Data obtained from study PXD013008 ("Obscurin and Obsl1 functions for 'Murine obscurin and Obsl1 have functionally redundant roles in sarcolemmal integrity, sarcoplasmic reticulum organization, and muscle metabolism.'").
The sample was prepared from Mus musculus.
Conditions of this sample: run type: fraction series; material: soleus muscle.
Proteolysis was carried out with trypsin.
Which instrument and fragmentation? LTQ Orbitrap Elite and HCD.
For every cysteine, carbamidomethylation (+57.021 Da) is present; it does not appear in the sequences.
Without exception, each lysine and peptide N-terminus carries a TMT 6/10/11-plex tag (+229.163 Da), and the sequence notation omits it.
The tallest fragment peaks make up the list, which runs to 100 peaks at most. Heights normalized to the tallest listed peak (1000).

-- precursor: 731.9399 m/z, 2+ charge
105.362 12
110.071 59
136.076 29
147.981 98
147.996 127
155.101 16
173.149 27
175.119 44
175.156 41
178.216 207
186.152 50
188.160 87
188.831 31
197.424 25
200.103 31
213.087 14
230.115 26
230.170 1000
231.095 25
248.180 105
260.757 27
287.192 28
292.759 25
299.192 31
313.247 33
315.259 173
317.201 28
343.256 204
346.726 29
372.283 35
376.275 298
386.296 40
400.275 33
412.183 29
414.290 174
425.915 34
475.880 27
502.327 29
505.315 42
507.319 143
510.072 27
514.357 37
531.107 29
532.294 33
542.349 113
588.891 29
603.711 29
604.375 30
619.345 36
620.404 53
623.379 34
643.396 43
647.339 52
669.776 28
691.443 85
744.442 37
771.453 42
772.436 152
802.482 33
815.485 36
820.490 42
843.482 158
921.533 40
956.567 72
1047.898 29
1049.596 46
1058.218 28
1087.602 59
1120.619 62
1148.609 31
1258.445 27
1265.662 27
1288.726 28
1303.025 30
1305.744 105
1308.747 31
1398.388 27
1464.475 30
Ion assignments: 376.275: y1, 507.319: y2, 620.404: y3, 691.443: y4, 820.490: y5, 921.533: y6, 1049.596: y7, 1120.619: y8, 343.256: b1, 414.290: b2, 542.349: b3, 643.396: b4, 772.436: b5, 843.482: b6, 956.567: b7, 1087.602: b8, 802.482: y5-H2O, 315.259: a1, 386.296: a2, 514.357: a3, 815.485: a6, 230.170: intact tag
Top candidate: LAQTEALMK
Certainty: almost certain
Theoretical neutral mass: 1461.8631 Da
Matched intensity: 57%
Peptide ends: one end was not made by the enzyme